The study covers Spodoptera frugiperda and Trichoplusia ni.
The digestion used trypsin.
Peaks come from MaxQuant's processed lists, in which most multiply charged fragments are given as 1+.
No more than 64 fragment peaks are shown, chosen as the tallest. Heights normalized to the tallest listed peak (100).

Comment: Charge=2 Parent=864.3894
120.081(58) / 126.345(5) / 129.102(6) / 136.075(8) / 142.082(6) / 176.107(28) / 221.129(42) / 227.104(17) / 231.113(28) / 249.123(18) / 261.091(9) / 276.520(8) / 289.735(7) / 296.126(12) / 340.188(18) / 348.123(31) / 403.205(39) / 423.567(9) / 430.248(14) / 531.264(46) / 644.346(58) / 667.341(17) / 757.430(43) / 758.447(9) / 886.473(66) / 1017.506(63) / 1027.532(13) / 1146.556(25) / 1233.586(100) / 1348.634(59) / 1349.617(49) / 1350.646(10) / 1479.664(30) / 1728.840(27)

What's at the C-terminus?
That is arginine (R).

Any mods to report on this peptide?
No, nothing to report.

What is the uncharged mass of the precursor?
The m/z less the proton mass (1.00728), all multiplied by 2, is 1726.764 Da.

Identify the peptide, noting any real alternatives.
FTMDSEMELLQNNR
Confidence: almost certain

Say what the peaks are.
F immonium 120.081 | a2 221.129 | b2-H2O 231.113 | b2 249.123 | int EM 261.091 | int TMD 348.123 | y3 403.205 | y4 531.264 | y5 644.346 | y6 757.430 | y7 886.473 | y8 1017.506 | y9 1146.556 | y10 1233.586 | y12 1479.664

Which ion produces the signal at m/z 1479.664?
That's y12 at m/z 1479.664, in other words the last 12 residues (MDSEMELLQNNR), charge 1+.